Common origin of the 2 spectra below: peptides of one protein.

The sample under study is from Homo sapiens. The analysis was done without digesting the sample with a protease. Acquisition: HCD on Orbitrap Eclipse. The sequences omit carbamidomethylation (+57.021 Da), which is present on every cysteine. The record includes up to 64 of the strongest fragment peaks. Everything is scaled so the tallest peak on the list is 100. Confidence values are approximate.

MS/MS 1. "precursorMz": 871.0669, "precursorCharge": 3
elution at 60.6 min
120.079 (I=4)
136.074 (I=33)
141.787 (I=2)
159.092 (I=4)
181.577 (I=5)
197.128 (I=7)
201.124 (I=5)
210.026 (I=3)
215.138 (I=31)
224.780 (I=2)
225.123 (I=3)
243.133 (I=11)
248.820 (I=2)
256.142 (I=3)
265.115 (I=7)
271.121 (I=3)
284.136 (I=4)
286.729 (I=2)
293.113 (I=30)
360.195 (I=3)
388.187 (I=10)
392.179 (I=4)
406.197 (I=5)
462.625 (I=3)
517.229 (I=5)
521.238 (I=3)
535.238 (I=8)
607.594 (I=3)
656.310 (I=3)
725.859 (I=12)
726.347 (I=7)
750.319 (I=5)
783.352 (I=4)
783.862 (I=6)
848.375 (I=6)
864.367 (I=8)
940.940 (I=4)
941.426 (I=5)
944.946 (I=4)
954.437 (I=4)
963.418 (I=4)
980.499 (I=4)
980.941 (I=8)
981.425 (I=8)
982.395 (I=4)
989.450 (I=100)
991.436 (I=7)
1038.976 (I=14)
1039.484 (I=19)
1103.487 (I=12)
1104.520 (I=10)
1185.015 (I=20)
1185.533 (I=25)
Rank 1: EIYEVPWEDRMSLVNSRCQEA
Conf.: near certain, 99%
Also possible: none
Fragment ions:
- y16++, 989.45
- imm. Y, 136.07
- a2, 215.14
- internal YE, 293.11
- y19++, 1185.02
- y17++ isotope, 1039.48
- y17++, 1038.98
- y18++, 1103.49
- y12++, 725.86
- b2, 243.13
- b3-H2O, 388.19
- y16-NH3++, 980.94
- y7, 864.37
- b4, 535.24
- internal VP, 197.13
- b4-H2O, 517.23
- b3, 406.20
- internal SL, 201.12
- y6, 750.32
- y15++, 940.94
- internal PW, 284.14
- y8, 963.42
- imm. W, 159.09
- y13++, 783.35
- internal YEV, 392.18
- internal PW-CO, 256.14
- b2-H2O, 225.12

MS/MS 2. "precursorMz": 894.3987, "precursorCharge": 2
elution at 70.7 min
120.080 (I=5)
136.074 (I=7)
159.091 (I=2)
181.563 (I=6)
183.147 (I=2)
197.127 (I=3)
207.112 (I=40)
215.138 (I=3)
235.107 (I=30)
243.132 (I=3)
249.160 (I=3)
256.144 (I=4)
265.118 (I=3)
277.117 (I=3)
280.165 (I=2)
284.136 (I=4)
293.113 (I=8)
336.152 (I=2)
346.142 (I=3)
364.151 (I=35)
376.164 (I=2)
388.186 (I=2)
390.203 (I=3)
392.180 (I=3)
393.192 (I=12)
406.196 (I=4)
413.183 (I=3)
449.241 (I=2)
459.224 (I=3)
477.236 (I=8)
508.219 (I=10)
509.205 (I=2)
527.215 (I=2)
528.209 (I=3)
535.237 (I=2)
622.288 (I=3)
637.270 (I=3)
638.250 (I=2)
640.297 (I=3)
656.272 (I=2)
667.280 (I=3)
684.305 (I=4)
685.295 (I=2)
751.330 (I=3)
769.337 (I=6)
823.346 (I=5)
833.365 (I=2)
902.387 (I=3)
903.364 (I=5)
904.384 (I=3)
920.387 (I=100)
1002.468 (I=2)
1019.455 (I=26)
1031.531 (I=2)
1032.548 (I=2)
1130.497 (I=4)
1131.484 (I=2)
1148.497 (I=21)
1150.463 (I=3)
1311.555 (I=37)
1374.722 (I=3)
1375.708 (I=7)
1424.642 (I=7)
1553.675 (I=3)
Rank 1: SFEIYEVPWEDRMS
Conf.: near certain, 99%
Also possible: none
Fragment ions:
- y7, 920.39
- a2, 207.11
- y10, 1311.56
- b3, 364.15
- b2, 235.11
- y8, 1019.46
- y9, 1148.50
- y3, 393.19
- y4, 508.22
- internal YE, 293.11
- b4, 477.24
- imm. Y, 136.07
- y11, 1424.64
- b6, 769.34
- imm. F, 120.08
- y6, 823.35
- y7-NH3, 903.36
- internal EIY, 406.20
- internal PWEDR, 684.31
- internal PW, 284.14
- internal PW-CO, 256.14
- y9-H2O, 1130.50
- internal PWE, 413.18
- y5, 637.27
- internal EI, 243.13
- internal FE, 277.12
- b6-H2O, 751.33
- internal EI-CO, 215.14
- internal PWED, 528.21
- b5-H2O, 622.29
- b3-H2O, 346.14
- b4-H2O, 459.22
- y7-H2O, 902.39
- y12, 1553.68
- internal YE-CO, 265.12
- b5, 640.30
- internal VP, 197.13
- internal YEV, 392.18
- internal FEI, 390.20
- a4, 449.24
- b13-NH3++, 833.37
- y9-NH3, 1131.48
- internal EIYE, 535.24
- a3, 336.15
- internal EIY-H2O, 388.19
- imm. W, 159.09
- y3-NH3, 376.16

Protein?
Cystatin-S (CST4, P01036).

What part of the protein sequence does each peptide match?
SFEIYEVPWEDRMS (119-132), EIYEVPWEDRMSLVNSRCQEA (121-141).

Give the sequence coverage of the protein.
23 of 141 amino acid residues (16%).